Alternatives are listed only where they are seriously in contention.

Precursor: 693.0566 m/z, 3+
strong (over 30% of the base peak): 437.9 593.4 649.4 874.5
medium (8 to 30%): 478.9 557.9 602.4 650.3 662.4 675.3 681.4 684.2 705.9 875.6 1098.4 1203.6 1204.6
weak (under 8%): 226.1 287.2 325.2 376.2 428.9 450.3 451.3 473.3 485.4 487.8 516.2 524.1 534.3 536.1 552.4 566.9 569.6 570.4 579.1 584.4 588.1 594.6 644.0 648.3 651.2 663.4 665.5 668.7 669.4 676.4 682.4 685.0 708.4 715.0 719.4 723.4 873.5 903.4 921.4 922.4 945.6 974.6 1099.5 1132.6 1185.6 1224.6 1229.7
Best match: (+304.21)-GATQGPSAGTAPQPTK(+304.21)
Posterior probability: 99%
Mods: a TMTpro tag on the N-terminus and a TMTpro tag on K16
Mass error: +0.9 ppm
Share of listed intensity explained: 75%
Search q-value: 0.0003
From protein: Zinc finger protein 830 (Znf830, Q3MHS2)
Protein positions: 87-102
Ions assigned:
m/z 226.1: y1++
m/z 325.2: y3++
m/z 437.9: y5++
m/z 451.3: y1
m/z 473.3: y6++
m/z 478.9: b8-H2O++
m/z 487.8: b8++
m/z 534.3: b3
m/z 557.9: b10-H2O++
m/z 566.9: b10++
m/z 593.4: b11-H2O++
m/z 602.4: b11++
m/z 649.4: y3
m/z 650.3: y3 isotope
m/z 662.4: b4
m/z 663.4: b4 isotope
m/z 705.9: b13-H2O++
m/z 708.4: y12++
m/z 715.0: b13++
m/z 719.4: b5
m/z 874.5: y5
m/z 875.6: y5 isotope
m/z 903.4: b7
m/z 945.6: y6
m/z 974.6: b8
m/z 1132.6: b10
m/z 1185.6: b11-H2O
m/z 1203.6: b11
m/z 1204.6: b11 isotope

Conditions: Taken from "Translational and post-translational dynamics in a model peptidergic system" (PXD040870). Sampled organism(s): Rattus norvegicus. Conditions of this sample: strain: Sprague Dawley; material: supraoptic nucleus (neuronal cell bodies); group: treatments mixed within TMT plex: control and 48 h water deprivation; fraction: 13. The proteins underwent trypsin digestion. Fragmentation by CID; spectra measured on Orbitrap Fusion Lumos. Fragment m/z values are accurate only to about 0.5.